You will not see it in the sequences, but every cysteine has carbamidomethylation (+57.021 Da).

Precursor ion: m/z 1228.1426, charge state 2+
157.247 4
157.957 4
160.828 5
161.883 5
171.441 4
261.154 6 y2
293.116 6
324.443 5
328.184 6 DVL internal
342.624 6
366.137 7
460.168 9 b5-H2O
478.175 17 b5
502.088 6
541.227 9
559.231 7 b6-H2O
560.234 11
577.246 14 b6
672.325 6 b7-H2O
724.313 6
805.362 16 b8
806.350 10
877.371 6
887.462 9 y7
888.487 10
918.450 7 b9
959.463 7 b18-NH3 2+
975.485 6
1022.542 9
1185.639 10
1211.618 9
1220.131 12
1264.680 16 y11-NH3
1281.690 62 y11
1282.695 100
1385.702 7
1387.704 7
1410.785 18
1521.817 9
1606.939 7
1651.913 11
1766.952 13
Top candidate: SSTSDVLDIQKPPLSHQTFLNK
Certainty: 0.90
Also possible: none in contention
Share of listed intensity explained: 36%
Cleavages seen: 7 of 21
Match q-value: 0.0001
Protein's organism: Homo sapiens
Order not shown by the fragments: S1-D5, L7-D8, Q10-K11, P12-S15, H16-L20, N21-K22

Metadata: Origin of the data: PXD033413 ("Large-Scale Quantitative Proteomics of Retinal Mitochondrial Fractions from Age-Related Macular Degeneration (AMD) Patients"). Biological source: Homo sapiens. Experimental condition: material: retinal pigment epithelium, organelle-enriched fraction; clinical group: early AMD (Minnesota Grading System stage 2). Protease for the digest: trypsin. Acquired on Orbitrap Fusion Lumos.